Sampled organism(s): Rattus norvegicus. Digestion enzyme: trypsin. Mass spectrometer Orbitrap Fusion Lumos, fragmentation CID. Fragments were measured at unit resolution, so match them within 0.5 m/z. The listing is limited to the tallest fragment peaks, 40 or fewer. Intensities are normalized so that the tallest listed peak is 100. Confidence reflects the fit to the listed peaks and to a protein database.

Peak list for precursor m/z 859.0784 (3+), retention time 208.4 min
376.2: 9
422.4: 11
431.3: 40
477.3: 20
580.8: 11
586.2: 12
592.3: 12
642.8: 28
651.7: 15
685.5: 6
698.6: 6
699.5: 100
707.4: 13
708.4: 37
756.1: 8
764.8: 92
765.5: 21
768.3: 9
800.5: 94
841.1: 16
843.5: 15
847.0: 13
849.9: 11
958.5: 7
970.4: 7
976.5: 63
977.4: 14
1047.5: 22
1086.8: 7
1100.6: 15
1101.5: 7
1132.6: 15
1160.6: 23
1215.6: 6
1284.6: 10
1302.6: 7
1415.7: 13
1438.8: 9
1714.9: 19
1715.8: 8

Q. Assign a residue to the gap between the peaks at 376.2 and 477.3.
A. Difference 101.1, in line with threonine (T) (residue mass 101.0).

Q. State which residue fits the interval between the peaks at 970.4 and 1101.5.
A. Observed difference: 131.1. Matching residue: methionine (M). Residue mass: 131.0.

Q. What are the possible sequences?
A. [+229.1629]-GYFDEEMNSILADPGDDTK[+229.1629]
Certainty: confident, 99%

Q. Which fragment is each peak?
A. y1 at 376.2, a2 at 422.4, y6^2 at 431.3, y2 at 477.3, y9^2 at 580.8, y3 at 592.3, b9-18^2 at 642.8, b9^2 at 651.7, b10-18^2 at 699.5, y4 at 707.4, b10^2 at 708.4, b11-18^2 at 756.1, b11^2 at 764.8, b12^2 at 800.5, y6-18 at 843.5, y7-18 at 958.5, b6 at 970.4, y7 at 976.5, y7 isotope at 977.4, y8 at 1047.5, b18^2 at 1100.6, b7 at 1101.5, y9 at 1160.6, b8 at 1215.6, b9-18 at 1284.6, b9 at 1302.6, b10 at 1415.7, b13 at 1714.9, b13 isotope at 1715.8

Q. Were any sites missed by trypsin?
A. None.

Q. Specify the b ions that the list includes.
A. b6, b7, b8, b9, b10, b11, b12, b13 and b18.

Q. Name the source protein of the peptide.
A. Epiplakin 1 (Eppk1, A0A8I6AHY5), residues 2374 to 2392.